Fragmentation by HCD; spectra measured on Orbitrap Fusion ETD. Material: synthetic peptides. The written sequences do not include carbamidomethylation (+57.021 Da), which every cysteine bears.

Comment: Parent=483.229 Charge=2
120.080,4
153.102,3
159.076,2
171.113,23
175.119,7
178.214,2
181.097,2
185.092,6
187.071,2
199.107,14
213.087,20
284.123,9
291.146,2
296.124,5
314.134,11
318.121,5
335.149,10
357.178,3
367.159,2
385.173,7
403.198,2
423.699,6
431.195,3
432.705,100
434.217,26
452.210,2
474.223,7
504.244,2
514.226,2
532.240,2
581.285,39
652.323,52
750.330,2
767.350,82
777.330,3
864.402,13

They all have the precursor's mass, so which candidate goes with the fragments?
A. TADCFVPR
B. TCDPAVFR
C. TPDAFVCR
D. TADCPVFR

C.

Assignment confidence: confident
Fragment ions: [(175.119, "y1 +R"), (335.149, "y2 +C"), (434.217, "y3 +V"), (581.285, "y4 +F"), (291.146, "y4++"), (652.323, "y5 +A"), (767.350, "y6 +D"), (864.402, "y7 +P"), (432.705, "y7++"), (199.107, "b2 +TP"), (314.134, "b3 +D"), (385.173, "b4 +A"), (532.240, "b5 +F"), (318.121, "y2-NH3"), (750.330, "y6-NH3"), (423.699, "y7-H2O++"), (181.097, "b2-H2O"), (296.124, "b3-H2O"), (367.159, "b4-H2O"), (514.226, "b5-H2O"), (171.113, "a2"), (357.178, "a4"), (504.244, "a5"), (474.223, "precursor-H2O++"), (159.076, "internal DA-CO"), (185.092, "internal PD-CO"), (187.071, "internal DA"), (213.087, "internal PD"), (284.123, "internal PDA"), (431.195, "internal PDAF"), (120.080, "immonium F")]